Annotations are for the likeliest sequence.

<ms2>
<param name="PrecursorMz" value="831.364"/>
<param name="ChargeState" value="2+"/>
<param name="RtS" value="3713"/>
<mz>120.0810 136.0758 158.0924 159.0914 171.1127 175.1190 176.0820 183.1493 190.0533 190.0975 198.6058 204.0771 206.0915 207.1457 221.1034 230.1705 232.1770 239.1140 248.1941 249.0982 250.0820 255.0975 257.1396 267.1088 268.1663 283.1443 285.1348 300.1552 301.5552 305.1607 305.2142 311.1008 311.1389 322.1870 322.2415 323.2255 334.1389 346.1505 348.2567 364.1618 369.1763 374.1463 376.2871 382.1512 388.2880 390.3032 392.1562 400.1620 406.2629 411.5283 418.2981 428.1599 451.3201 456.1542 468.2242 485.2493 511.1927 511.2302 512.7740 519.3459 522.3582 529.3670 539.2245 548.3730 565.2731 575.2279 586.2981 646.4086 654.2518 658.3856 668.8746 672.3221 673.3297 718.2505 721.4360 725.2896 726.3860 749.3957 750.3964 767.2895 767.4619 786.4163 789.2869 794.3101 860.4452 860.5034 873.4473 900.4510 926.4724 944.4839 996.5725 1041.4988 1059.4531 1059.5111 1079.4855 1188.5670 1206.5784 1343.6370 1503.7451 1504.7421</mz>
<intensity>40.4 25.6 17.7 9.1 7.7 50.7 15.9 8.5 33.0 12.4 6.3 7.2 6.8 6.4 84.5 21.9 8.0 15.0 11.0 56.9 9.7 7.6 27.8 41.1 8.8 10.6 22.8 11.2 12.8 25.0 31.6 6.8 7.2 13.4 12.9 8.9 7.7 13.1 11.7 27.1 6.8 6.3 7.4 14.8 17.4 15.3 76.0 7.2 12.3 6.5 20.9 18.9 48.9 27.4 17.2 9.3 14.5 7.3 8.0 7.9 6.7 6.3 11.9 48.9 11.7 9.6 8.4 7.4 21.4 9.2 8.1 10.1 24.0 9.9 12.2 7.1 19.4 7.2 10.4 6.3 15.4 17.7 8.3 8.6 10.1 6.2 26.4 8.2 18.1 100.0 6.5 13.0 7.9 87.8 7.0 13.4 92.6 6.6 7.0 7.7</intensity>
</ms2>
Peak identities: [(175.12, "y1"), (322.19, "y2"), (485.25, "y3"), (586.30, "y4"), (673.33, "y5"), (786.42, "y6"), (873.45, "y7"), (944.48, "y8"), (1059.51, "y9"), (1206.58, "y10"), (1343.64, "y11"), (672.32, "y11^2"), (190.05, "b1"), (456.15, "b3"), (718.25, "b5"), (789.29, "b6"), (158.09, "y1-NH3"), (305.16, "y2-NH3"), (468.22, "y3-NH3"), (926.47, "y8-H2O"), (1041.50, "y9-H2O"), (1188.57, "y10-H2O"), (255.10, "b2-CH4SO"), (392.16, "b3-CH4SO"), (539.22, "b4-CH4SO"), (654.25, "b5-CH4SO"), (725.29, "b6-CH4SO"), (428.16, "a3"), (334.14, "internal-FDA"), (400.16, "internal-HFD"), (120.08, "imm. F"), (136.08, "imm. Y")]
Sequence: (+42.01)-M(+15.99)EHFDASLSTYFR - 0.99
Modifications: acetylation on the N-terminus and oxidation on M1; Chemical formula: C74H104N18O24S; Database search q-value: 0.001; Neutral mass: 1660.713 Da; Stretches of unproven order: none

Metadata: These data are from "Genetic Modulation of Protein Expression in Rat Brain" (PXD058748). Organism: Rattus norvegicus. Enzymatic digestion was performed using trypsin. For these measurements the instrument was Orbitrap Fusion and fragmentation was done by HCD.